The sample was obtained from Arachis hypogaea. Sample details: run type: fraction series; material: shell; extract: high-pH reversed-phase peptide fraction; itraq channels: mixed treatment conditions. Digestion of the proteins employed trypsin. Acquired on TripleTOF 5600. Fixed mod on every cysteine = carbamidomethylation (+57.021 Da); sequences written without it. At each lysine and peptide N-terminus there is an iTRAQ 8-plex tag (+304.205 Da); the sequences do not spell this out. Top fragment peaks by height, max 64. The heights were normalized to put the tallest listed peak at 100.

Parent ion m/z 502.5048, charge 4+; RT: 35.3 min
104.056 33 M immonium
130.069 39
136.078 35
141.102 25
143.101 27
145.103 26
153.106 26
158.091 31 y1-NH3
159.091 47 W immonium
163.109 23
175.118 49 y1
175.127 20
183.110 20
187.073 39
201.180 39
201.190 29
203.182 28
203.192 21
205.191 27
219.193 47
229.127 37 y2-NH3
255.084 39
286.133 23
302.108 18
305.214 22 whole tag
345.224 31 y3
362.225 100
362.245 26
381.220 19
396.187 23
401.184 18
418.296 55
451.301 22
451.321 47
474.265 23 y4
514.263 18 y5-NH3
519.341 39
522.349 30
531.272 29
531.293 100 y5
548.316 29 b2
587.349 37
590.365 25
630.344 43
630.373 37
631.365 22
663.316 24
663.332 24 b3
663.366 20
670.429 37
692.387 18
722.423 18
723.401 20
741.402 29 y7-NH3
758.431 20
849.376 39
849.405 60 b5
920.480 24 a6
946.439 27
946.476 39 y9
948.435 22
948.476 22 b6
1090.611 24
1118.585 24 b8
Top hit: GWDEGVLGMQVGEVAR
Match probability: 0.99
PTMs: only the fixed ones | Molecular formula: C80[13C]7H139N24[15N]O27S | Calculated mass: 2006.0198 Da | Error: -14.8 ppm | Intensity explained: 32% | Bonds covered: 10 of 15